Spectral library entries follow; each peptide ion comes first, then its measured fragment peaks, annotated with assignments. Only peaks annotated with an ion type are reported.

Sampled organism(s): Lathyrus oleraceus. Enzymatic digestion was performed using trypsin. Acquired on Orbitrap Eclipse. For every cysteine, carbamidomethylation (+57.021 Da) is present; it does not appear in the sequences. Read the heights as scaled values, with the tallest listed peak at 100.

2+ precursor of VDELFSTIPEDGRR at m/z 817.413
120.081 8 imm(F)
175.119 52 y_1
187.108 10 a_2
215.103 40 b_2
243.134 7 int. EL
245.077 14 int. DE
342.130 7 int. PED
344.146 81 b_3
358.161 27 int. DEL
371.218 9 y_3-17
388.242 100 y_3
429.235 10 a_4
457.231 31 b_4
485.259 10 y_4-18
503.270 15 y_4
505.230 13 int. DELF
515.769 10 y_9(2+)
555.254 10 int. PEDGR
589.302 10 y_10(2+)
604.298 17 b_5
645.844 17 y_11(2+)
701.361 7 y_12-18(2+)
710.366 53 y_12(2+)
711.354 57 y_6-18
712.345 93 y_6-17
729.364 33 y_6
774.368 13 b_7-18
808.908 99 p-17(2+)
824.435 10 y_7-18
825.428 17 y_7-17
887.446 13 b_8-18
888.451 14 b_8-18 iso1
925.481 7 y_8-18
926.477 23 y_8-17
1012.516 18 y_9-18
1013.511 41 y_9-17
1159.582 8 y_10-18
1160.580 36 y_10-17
Reliability: 0.99